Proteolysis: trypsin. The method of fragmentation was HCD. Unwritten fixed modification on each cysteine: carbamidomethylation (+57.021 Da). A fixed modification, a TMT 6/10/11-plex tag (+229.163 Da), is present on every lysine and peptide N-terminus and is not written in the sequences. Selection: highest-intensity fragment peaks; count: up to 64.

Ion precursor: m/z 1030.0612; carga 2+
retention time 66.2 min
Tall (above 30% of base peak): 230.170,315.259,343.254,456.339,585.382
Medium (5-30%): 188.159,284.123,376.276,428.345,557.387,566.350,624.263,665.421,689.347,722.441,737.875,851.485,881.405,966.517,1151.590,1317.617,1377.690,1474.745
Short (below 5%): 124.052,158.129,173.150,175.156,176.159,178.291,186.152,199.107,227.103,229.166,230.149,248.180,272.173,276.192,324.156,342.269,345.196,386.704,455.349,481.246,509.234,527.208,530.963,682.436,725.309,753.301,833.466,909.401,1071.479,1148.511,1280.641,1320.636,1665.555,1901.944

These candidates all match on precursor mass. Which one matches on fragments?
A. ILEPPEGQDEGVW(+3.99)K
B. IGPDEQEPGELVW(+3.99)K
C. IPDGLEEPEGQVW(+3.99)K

Result: A, ILEPPEGQDEGVW(+3.99)K.

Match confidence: 0.90
Labelled peaks:
y1 +K	376.276
y2 +W(+3.99)	566.350
y3 +V	665.421
y4 +G	722.441
y5 +E	851.485
y6 +D	966.517
y8 +GQ	1151.590
y9 +E	1280.641
y10 +P	1377.690
y10++	689.347
y11 +P	1474.745
y11++	737.875
b1 +I	343.254
b2 +L	456.339
b3 +E	585.382
b4 +P	682.436
y5-H2O	833.466
a1	315.259
a2	428.345
a3	557.387
internal EP-CO	199.107
internal EP	227.103
internal PEG	284.123
internal EPP	324.156
internal PPEGQ	509.234
internal PEGQD	527.208
internal PPEGQD	624.263
whole tag	230.170